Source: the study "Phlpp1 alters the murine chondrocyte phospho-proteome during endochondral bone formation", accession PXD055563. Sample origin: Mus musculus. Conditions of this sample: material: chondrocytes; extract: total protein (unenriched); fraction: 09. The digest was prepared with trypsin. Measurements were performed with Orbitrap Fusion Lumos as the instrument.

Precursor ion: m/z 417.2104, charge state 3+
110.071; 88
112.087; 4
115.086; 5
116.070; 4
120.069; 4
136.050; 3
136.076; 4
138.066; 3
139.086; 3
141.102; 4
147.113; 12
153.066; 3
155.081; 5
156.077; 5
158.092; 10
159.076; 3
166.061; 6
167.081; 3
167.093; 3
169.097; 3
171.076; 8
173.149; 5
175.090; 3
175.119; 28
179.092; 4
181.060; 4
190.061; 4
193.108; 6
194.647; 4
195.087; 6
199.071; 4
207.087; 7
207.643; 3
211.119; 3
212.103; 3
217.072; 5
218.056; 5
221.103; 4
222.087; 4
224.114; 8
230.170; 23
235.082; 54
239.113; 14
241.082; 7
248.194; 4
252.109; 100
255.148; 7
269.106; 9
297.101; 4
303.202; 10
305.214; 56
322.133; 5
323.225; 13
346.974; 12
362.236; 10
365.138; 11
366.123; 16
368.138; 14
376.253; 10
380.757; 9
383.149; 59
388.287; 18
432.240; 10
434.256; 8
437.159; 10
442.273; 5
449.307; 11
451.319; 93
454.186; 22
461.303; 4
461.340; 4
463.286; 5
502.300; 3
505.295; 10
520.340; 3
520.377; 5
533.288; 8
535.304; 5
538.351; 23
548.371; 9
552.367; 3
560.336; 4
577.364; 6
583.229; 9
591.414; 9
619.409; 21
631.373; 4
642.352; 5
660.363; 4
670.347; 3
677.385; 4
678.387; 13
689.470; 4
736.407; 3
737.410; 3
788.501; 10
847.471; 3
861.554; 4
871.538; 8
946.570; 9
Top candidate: NHMAEESK(+304.21) [0.99]
Mods: a TMTpro tag on K8
Chemical formula: C45[13C]7H85N13[15N]2O18S
Monoisotopic mass: 1248.6093 Da
Mass error: +0.0 ppm
Cleavages seen: 6 of 7
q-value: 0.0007
Protein match: Cdc42-interacting protein 4 (Trip10, Q8CJ53)
Protein's organism: Mus musculus
Neutral mass: 1248.609 Da
Residues the ladder does not order: N1-H2
Annotation: 252.109 b2, 451.319 y1, 110.071 imm(H), 383.149 b3, 305.214 whole tag, 235.082 b2-NH3, 538.351 y2, 454.186 b4, 366.123 b3-NH3, 365.138 b3-H2O, 437.159 b4-NH3, 269.106 int HM, 583.229 b5, 224.114 a2, 520.340 y2-H2O